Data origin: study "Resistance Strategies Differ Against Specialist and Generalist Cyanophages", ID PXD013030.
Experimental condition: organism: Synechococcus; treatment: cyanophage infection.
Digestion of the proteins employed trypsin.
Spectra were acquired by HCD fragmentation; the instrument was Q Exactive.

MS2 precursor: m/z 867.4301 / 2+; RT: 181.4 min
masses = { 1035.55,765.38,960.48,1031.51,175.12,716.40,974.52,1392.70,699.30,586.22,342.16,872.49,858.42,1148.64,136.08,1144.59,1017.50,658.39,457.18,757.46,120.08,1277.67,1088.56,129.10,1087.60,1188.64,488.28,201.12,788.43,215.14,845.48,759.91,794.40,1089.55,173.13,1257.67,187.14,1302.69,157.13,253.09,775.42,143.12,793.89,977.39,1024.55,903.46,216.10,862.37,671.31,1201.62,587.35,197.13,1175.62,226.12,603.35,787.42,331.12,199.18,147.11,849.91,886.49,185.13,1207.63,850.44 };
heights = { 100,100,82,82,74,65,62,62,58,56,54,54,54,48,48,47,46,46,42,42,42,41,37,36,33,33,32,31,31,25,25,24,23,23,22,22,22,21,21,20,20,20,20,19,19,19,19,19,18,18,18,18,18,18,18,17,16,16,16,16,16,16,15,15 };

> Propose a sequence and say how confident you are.
FGHDELYDVAVAIER
Estimated confidence: secure

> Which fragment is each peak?
* 120.08 = imm. F
* 136.08 = imm. Y
* 157.13 = internal-AI-CO
* 175.12 = y1
* 185.13 = internal-AI
* 253.09 = internal-HD
* 342.16 = b3
* 457.18 = b4
* 488.28 = y4
* 586.22 = b5
* 587.35 = y5
* 658.39 = y6
* 671.31 = a6
* 699.30 = b6
* 757.46 = y7
* 765.38 = y13 2+
* 793.89 = y14 2+
* 794.40 = y14 2+ 13C
* 858.42 = precursor-H2O 2+
* 862.37 = b7
* 872.49 = y8
* 977.39 = b8
* 1035.55 = y9
* 1148.64 = y10
* 1277.67 = y11
* 1392.70 = y12